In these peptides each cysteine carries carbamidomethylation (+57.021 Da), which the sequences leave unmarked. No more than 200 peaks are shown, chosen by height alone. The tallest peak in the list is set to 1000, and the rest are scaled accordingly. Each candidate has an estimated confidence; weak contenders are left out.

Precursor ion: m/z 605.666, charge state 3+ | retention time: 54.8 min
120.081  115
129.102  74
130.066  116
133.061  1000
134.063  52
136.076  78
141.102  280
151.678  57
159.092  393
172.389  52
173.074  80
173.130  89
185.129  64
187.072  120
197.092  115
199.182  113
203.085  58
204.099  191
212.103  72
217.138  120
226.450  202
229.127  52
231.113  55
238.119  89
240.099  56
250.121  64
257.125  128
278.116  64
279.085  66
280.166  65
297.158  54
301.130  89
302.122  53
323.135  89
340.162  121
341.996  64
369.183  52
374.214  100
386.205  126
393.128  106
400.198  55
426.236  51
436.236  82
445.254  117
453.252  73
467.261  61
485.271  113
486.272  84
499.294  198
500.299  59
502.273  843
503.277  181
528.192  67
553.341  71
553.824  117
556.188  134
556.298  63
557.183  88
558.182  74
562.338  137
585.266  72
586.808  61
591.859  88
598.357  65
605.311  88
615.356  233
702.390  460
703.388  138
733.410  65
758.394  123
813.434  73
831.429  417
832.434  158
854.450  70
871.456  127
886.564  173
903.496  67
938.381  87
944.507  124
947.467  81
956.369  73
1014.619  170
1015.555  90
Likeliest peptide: ISNALVAMAIESLGAQAR
Posterior probability: 99%
Chemical formula: C77H135N23O25S | Cleavages seen: 11 of 17 | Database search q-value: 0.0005 | Neutral mass: 1813.976 Da
Ion assignments: {"173.130": "a2", "229.127": "y2-NH3", "257.125": "internal-GAQ", "297.158": "b3-H2O", "369.183": "b4-NH3", "374.214": "y3", "386.205": "b4", "445.254": "y4", "499.294": "b5", "500.299": "b5+i", "502.273": "y5", "503.277": "y5+i", "598.357": "b6", "615.356": "y6", "702.390": "y7", "703.388": "y7+i", "813.434": "y8-H2O", "831.429": "y8", "832.434": "y8+i", "854.450": "b9-NH3", "871.456": "b9", "944.507": "y9", "1015.555": "y10"}

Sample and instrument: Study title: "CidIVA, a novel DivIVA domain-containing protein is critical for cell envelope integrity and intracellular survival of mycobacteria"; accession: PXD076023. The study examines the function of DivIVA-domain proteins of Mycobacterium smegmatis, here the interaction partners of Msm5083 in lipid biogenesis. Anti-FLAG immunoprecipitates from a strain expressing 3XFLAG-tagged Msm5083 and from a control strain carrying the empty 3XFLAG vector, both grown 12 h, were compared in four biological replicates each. Recorded for this sample: organism: Mycobacterium smegmatis; material: cell lysate immunoprecipitate; treatment: anti-FLAG pull-down; time: 12 h growth. Digestion of the proteins employed trypsin. Fragmentation by HCD; spectra measured on orbitrap.